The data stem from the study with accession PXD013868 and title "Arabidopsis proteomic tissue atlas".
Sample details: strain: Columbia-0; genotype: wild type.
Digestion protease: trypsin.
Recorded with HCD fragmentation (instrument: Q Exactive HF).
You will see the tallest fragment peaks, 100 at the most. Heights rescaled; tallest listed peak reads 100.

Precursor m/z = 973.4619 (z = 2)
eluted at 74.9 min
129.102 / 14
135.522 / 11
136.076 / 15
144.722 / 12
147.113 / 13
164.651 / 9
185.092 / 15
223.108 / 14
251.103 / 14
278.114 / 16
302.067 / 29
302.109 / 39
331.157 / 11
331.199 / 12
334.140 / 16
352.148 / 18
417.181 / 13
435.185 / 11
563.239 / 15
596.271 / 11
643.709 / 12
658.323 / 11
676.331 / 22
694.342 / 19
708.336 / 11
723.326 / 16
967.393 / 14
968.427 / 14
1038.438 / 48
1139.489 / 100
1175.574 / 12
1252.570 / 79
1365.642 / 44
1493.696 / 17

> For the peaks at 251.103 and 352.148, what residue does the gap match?
The residue mass of threonine (T) is 101.048, which matches the gap of 101.045.

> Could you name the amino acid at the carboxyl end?
K = lysine.

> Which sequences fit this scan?
1) SYTTQLITAEDGNEFEK | probable

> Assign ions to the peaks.
129.102,y1-H2O
136.076,imm Y
147.113,y1
223.108,a2
251.103,b2
334.140,b3-H2O
352.148,b3
435.185,b4-H2O
563.239,b5-H2O
676.331,b6-H2O
694.342,b6
723.326,y6
967.393,y8
1038.438,y9
1139.489,y10
1252.570,y11
1365.642,y12
1493.696,y13

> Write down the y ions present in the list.
y1, y6, y8, y9, y10, y11, y12 and y13.

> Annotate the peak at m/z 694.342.
You are looking at b6 at m/z 694.342, which corresponds to the first 6 residues (SYTTQL), charge 1+.